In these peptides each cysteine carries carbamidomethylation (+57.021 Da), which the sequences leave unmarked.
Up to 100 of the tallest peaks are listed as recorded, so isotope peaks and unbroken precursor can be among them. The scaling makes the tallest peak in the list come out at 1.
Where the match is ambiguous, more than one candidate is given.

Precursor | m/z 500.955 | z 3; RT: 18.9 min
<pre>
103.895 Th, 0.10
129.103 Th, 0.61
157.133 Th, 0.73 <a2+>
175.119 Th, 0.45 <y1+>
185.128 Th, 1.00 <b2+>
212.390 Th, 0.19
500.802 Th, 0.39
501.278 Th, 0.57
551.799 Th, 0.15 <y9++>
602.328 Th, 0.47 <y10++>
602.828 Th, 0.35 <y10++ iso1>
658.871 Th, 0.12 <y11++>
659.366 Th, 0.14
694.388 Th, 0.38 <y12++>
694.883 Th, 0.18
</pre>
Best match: IAITSEKPQTTRR (strong)
Modifications: none
Formula: C63H113N21O21
Calculated monoisotopic mass: 1499.8420 Da
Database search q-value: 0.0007
Source protein: GTPase Era (era, A0AAD4A0A9)
Location: 38-50
Residues the ladder does not order: S5-R12

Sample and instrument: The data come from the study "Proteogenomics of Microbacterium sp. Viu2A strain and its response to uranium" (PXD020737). Sample from Microbacterium sp. Sample details: strain: Viu2A. Proteins were subjected to digestion with trypsin. Acquired on Q Exactive HF.